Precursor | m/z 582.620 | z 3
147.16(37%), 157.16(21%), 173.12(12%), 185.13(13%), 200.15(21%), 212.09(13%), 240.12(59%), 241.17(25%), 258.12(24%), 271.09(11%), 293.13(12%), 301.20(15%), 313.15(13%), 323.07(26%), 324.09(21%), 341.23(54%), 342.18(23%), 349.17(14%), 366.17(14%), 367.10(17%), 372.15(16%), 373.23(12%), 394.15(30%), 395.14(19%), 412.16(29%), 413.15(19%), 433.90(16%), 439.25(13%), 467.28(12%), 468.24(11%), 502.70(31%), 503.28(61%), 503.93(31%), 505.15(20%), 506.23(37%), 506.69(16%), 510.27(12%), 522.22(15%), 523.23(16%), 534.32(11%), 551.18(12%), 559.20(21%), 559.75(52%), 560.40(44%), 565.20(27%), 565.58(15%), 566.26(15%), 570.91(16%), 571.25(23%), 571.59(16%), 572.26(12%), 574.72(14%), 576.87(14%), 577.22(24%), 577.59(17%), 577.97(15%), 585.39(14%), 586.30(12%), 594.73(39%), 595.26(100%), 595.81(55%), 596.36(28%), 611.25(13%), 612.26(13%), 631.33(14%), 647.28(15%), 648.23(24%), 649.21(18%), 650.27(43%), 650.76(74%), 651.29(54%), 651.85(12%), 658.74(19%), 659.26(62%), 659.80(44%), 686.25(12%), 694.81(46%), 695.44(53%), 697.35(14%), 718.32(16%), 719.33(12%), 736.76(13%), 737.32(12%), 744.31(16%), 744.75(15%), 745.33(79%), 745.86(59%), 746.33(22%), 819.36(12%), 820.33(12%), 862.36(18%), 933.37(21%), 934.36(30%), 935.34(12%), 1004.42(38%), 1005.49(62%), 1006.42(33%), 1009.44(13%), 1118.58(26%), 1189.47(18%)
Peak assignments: 147.16 y1, 439.25 y3, 510.27 y4, 647.28 y5, 718.32 y6, 819.36 y7, 933.37 y8, 467.28 y8 2+, 1004.42 y9, 502.70 y9 2+, 559.75 y10 2+, 595.26 y11 2+, 659.26 y12 2+, 694.81 y13 2+, 745.33 y14 2+, 258.12 b2, 240.12 b2-H2O, 412.16 b4-H2O, 611.25 b6-H2O, 612.26 b6-NH3, 576.87 precursor-H2O 3+
Peptide call: EQTAQAIANTAHAYEK - 0.99
Monoisotopic mass: 1744.8380 Da; Intensity explained: 28%; From protein: Ubiquitin carboxyl-terminal hydrolase 28 (Usp28, Q5I043); Location: 750-765; Organism: Mus musculus; Neutral mass: 1744.838 Da

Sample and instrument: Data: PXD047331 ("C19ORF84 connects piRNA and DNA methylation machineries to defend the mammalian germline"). Source species: Mus musculus. Protein digestion was performed with trypsin. The spectra come from Orbitrap Fusion Lumos, and fragmentation was by HCD. Expect fragment mass errors of up to 0.5 m/z.